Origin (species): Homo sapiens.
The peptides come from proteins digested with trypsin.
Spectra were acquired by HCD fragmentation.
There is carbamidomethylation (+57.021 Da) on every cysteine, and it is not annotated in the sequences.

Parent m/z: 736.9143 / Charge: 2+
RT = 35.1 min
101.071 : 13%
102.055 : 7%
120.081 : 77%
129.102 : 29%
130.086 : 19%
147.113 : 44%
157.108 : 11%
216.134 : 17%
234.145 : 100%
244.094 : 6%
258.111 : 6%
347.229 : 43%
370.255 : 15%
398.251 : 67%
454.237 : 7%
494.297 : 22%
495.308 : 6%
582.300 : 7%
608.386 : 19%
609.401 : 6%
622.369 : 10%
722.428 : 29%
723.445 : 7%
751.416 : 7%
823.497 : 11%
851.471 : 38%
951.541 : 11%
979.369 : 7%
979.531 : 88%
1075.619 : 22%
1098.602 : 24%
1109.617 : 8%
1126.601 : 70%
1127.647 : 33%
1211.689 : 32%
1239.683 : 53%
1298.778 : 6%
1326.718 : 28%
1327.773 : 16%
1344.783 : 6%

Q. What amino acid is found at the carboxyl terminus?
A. K = lysine.

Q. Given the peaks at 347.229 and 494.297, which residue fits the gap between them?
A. The separation is 147.068, consistent with phenylalanine (F) at residue mass 147.068.

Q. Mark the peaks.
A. 147.113 y1, 234.145 y2, 347.229 y3, 494.297 y4, 398.251 b3, 495.308 b4, 608.386 b5, 722.428 b6, 851.471 b7, 979.531 b8, 1126.601 b9, 1239.683 b10, 1326.718 b11, 129.102 y1-H2O, 130.086 y1-NH3, 216.134 y2-H2O, 370.255 a3, 951.541 a8, 1098.602 a9, 1211.689 a10, 244.094 int. NE, 101.071 immonium Q, 102.055 immonium E, 120.081 immonium F

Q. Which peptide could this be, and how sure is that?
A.
1. RQIPLNEQFLSK: confident, 99%